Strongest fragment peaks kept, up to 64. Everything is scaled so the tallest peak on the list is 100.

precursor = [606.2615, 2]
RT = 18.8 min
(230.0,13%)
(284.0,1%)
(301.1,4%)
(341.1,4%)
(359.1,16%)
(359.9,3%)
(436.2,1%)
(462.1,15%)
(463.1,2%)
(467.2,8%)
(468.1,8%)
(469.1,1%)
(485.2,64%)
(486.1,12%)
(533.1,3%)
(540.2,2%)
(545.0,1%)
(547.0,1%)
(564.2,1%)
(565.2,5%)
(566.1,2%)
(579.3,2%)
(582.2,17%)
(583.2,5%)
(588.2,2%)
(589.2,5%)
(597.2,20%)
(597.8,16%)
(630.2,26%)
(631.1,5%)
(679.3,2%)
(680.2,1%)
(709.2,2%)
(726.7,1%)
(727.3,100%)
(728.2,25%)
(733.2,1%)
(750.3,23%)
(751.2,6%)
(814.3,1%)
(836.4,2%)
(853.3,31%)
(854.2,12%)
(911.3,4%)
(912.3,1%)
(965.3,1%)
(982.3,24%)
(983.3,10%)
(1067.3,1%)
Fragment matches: y2 +PN at 230.0; y3 +E at 359.1; y4 +C at 462.1; y5 +A at 533.1; y6 +P at 630.2; y7 +P at 727.3; y9 +PS at 911.3; b2 +WN at 301.1; b4 +PS at 485.2; b5 +P at 582.2; b6 +P at 679.3; b7 +A at 750.3; b8 +C at 853.3; b9 +E at 982.3; y3-H2O at 341.1; b2-NH3 at 284.0; b4-H2O at 467.2; b4-NH3 at 468.1; b5-H2O at 564.2; b5-NH3 at 565.2; prec-H2O++ at 597.2; y3 M+1 at 359.9; y4 M+1 at 463.1; b4-NH3 M+1 at 469.1; b4 M+1 at 486.1; b5-NH3 M+1 at 566.1; b5 M+1 at 583.2; y6 M+1 at 631.1; b6 M+1 at 680.2; y7 M+1 at 728.2; b7 M+1 at 751.2; b8 M+1 at 854.2; y9 M+1 at 912.3; b9 M+1 at 983.3
Call: WNPSPPACEPN, 99%
Modifications: none; Share of listed intensity explained: 92%; Measured neutral mass: 1210.508 Da; Peptide ends: one end was not made by the enzyme

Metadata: Sample: Homo sapiens. The study asks which serum proteins travel with IgA1 in circulating immune complexes in IgA nephropathy. Serum IgA1 from patients and healthy controls was purified and separated by size exclusion chromatography into three molecular forms: immune complexes, polymeric IgA1 and monomeric IgA1. Each form was proteolytically digested and its proteome profiled by LC-MS. The digestion used trypsin. The spectra were recorded on LTQ Orbitrap Velos. Fragment tolerance: 0.5 m/z.